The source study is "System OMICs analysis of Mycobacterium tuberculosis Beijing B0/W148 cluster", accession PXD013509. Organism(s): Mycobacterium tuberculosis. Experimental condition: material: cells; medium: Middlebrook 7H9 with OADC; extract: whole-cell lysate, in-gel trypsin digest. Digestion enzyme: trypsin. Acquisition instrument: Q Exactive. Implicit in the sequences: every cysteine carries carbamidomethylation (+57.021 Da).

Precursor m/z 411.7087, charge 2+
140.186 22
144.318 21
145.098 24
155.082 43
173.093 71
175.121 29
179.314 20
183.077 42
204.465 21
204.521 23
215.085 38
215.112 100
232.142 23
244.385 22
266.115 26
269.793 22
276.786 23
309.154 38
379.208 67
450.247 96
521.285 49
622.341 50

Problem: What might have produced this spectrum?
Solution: EATAAFGR 0.99

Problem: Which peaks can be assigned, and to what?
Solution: 173.09 a(2), 175.12 y(1), 183.08 b(2)-H2O, 215.11 y(2)-NH3, 232.14 y(2), 379.21 y(3), 450.25 y(4), 521.29 y(5), 622.34 y(6)

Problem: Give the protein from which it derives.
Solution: Biotin-dependent acyl-coenzyme A carboxylase alpha3 subunit (accA3, P96890), residues 197 to 204.

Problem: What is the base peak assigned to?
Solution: What appears at m/z 215.112 is y(2)-NH3, namely the last 2 residues (GR), charge 1+ after loss of ammonia.

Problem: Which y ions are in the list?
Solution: y1, y2, y3, y4, y5 and y6.